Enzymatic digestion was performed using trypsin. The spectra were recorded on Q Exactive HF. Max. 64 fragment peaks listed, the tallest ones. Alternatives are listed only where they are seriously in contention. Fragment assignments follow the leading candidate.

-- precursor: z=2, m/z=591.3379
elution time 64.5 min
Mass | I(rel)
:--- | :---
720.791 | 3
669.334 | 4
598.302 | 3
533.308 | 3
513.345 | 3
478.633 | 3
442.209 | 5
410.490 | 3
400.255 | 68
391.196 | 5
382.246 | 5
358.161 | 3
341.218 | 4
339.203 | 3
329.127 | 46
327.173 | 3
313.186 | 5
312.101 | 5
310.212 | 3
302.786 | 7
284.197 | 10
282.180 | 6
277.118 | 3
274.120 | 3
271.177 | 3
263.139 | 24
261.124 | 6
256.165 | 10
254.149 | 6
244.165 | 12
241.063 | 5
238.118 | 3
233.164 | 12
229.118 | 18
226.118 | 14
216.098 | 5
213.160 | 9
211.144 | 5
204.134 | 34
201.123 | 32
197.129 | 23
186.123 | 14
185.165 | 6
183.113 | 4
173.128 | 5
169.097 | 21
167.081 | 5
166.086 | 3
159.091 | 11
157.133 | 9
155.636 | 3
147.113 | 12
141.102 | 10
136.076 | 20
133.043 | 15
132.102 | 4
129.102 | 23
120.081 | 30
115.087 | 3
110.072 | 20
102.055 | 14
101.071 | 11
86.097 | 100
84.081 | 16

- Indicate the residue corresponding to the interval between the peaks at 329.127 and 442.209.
  The interval measures 113.082 and matches leucine or isoleucine (L/I), residue mass 113.084.

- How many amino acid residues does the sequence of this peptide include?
  Peptide length = 12 residues.

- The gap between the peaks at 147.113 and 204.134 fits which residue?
  The interval measures 57.021 and matches glycine (G), residue mass 57.021.

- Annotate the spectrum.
  y1 +K (147.113) | y2 +G (204.134) | y4 +PV (400.255) | b3 +C(+57.02)PA (329.127) | b4 +L (442.209) | b6 +GV (598.302) | b7 +A (669.334) | y1-H2O (129.102) | y2-H2O (186.123) | y4-H2O (382.246) | a1 (133.043) | internal PVG (254.149) | internal PAL (282.180) | internal VAI (284.197) | internal IPV (310.212) | internal PALG (339.203) | internal ALGV (341.218) | imm. K-NH3 (84.081) | imm. L/I (86.097)

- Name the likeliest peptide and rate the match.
  C(+57.02)PALGVAIPVGK, 99%

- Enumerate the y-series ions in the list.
  y1, y2 and y4.

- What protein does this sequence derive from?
  Phosphoribosylformylglycinamidine synthase (ADE6, P38972), residues 809 to 820.